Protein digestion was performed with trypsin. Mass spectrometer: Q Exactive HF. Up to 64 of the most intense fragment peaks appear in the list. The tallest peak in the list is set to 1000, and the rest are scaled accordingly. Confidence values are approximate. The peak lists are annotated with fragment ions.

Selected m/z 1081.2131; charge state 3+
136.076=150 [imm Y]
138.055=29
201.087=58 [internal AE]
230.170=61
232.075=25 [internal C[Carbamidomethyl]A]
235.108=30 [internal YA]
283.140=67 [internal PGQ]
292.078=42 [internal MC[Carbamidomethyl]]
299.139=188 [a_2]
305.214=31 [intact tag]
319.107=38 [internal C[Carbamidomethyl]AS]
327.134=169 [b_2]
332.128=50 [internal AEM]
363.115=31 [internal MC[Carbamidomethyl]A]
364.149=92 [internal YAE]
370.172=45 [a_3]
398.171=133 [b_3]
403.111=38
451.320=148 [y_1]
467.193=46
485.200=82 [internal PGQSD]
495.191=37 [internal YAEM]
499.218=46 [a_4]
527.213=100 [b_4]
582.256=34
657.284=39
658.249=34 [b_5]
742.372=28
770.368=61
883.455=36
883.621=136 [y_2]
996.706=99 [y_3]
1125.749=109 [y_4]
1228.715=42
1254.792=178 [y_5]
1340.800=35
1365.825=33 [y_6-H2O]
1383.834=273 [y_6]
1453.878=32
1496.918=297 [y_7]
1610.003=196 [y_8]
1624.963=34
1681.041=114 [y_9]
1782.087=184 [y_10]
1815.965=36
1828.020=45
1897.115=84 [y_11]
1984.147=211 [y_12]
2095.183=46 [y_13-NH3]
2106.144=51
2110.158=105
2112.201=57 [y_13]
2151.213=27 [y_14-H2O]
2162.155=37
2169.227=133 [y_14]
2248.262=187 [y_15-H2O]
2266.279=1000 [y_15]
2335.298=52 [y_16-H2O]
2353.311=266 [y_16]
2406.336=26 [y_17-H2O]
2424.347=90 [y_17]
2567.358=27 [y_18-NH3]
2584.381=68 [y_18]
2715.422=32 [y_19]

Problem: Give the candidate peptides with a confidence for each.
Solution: YYAEMC[Carbamidomethyl]ASPGQSDTALLEEELK[TMTpro]K[TMTpro]
Assignment confidence: 99%
Other possibilities: none

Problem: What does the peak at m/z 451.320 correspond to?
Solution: mz=451.320; ion=y_1; description=the last residue (K), charge 1+

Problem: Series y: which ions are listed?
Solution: y1, y2, y3, y4, y5, y6, y7, y8, y9, y10, y11, y12, y13, y14, y15, y16, y17, y18 and y19.